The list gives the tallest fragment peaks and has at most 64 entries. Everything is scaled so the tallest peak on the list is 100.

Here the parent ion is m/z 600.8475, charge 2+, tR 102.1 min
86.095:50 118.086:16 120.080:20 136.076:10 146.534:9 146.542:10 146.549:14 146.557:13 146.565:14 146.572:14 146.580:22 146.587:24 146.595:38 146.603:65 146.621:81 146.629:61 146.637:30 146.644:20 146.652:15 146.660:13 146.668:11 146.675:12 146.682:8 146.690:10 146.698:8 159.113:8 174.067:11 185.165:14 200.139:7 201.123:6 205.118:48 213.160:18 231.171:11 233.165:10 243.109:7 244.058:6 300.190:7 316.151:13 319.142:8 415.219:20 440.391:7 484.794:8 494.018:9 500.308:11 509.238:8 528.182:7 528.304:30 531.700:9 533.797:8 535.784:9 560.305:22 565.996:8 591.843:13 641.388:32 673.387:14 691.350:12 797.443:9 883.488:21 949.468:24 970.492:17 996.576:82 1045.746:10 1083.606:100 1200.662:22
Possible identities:
- VLSDIIQNLSV: very strong, 99%
PTMs: none
Chemical formula: C53H93N13O18
Monoisotopic mass: 1199.6762 Da
Precursor error: +3.6 ppm
Share of listed intensity explained: 40%
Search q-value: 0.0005
From protein: Nck-associated protein 1-like (NCKAP1L, P55160)
Organism: Homo sapiens
Order not shown by the fragments: V1-L2, Q7-N8
Fragment assignments:
118.086 y1
205.118 y2
560.305 y5
673.387 y6
213.160 b2
300.190 b3
415.219 b4
528.304 b5
641.388 b6
883.488 b8
996.576 b9
1083.606 b10
185.165 a2
500.308 a5
591.843 precursor-H2O²⁺
316.151 int LSD
86.095 L/I immonium

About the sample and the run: The biological material was derived from Homo sapiens. Recorded for this sample: run type: fraction series; strain: SK-N-MC expressing HLA-A*02:01; material: cells; health: Ewing sarcoma; treatment: untreated; extract: HLA class I peptides (bb7.2 immunoprecipitation); fraction: 3. Protease digestion: not performed. The mass spectrometer used for acquisition was Orbitrap Fusion.